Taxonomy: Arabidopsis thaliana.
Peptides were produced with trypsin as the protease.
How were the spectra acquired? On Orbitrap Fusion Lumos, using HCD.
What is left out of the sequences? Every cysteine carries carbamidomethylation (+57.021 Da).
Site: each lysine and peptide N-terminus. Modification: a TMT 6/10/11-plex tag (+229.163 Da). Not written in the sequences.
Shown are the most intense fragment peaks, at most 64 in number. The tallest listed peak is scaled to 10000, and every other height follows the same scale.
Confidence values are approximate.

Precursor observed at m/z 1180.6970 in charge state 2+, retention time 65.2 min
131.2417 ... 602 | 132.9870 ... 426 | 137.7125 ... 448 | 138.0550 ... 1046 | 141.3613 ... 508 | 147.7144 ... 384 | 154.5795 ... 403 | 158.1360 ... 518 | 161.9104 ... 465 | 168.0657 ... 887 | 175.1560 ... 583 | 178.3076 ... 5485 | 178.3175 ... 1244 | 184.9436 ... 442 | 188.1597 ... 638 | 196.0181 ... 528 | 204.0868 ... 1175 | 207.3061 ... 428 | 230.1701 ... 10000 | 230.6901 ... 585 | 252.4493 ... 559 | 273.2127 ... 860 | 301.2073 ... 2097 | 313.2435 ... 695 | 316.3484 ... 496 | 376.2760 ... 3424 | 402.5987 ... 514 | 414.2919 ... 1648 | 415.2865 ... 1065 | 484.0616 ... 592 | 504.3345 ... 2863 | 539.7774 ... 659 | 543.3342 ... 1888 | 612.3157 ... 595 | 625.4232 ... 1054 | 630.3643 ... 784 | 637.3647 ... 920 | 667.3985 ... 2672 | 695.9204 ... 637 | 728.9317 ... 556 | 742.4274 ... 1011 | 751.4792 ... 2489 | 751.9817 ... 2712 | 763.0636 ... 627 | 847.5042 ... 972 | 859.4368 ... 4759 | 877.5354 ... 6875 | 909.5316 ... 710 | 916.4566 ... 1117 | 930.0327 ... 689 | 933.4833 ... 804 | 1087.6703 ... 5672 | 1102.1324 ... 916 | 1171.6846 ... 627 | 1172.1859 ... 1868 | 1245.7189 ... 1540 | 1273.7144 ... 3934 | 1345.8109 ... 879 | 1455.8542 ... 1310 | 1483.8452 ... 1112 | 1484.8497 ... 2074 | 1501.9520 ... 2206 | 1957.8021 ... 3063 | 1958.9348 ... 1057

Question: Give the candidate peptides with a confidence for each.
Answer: AIESNDGKPLPLYQK
How sure: 99%
Close rivals: none in contention

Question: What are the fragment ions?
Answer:
- 230.1701: whole tag
- 273.2127: a1+
- 301.2073: b1+
- 376.2760: y1+
- 414.2919: b2+
- 415.2865: int. GK
- 504.3345: y2+
- 543.3342: b3+
- 625.4232: int. GKPL
- 630.3643: b4+
- 637.3647: b8++
- 667.3985: y3+
- 742.4274: b10++
- 751.4792: y9++
- 751.9817: y9++ M+1
- 847.5042: b12++
- 859.4368: b6+
- 877.5354: y5+
- 909.5316: y12++
- 916.4566: b7+
- 1087.6703: y7+
- 1171.6846: prec-H2O++
- 1172.1859: prec-NH3++
- 1245.7189: a8+
- 1273.7144: b8+
- 1455.8542: a10+
- 1483.8452: b10+
- 1501.9520: y9+

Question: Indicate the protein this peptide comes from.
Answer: Mitochondrial dicarboxylate/tricarboxylate transporter DTC (DTC, Q9C5M0), residues 94 to 108 (shared; other genes: 1).

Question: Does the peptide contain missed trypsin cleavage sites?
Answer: None.

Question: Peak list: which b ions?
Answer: b1, b2, b3, b4, b6, b7, b8, b10 and b12.